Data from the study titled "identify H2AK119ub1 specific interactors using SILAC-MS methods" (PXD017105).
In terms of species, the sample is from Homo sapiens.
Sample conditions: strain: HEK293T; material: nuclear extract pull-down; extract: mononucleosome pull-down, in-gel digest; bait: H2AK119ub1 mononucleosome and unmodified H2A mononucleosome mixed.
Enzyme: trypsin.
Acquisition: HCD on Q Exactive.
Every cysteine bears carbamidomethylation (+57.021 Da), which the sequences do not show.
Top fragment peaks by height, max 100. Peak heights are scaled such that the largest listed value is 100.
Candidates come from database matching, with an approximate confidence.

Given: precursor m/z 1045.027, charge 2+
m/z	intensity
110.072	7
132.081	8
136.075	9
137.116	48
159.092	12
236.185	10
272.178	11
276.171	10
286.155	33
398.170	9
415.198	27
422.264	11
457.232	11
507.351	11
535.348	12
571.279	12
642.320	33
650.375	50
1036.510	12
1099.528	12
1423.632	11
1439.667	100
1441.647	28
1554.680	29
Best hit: K(+8)VWLDPNETNEIANANSR(+10)
Confidence: highly likely, 90%
Modifications: a heavy SILAC label on K1 and a heavy SILAC label on R18
Calculated mass: 2088.0355 Da
Protein: Large ribosomal subunit protein eL19 (RPL19, P84098)
Organism: Homo sapiens
Precursor neutral mass: 2088.039 Da
Order not shown by the fragments: K1-V2, P6-E8, T9-I12, A15-R18
Marked peaks:
immonium W 159.09
b2 236.19
int. VW 286.16
int. WLD 415.20
b3 422.26
y4 457.23
a4 507.35
b4 535.35
y5 571.28
y6 642.32
b5 650.38
precursor-NH3++ 1036.51
y10 1099.53
y13 1439.67
y14 1554.68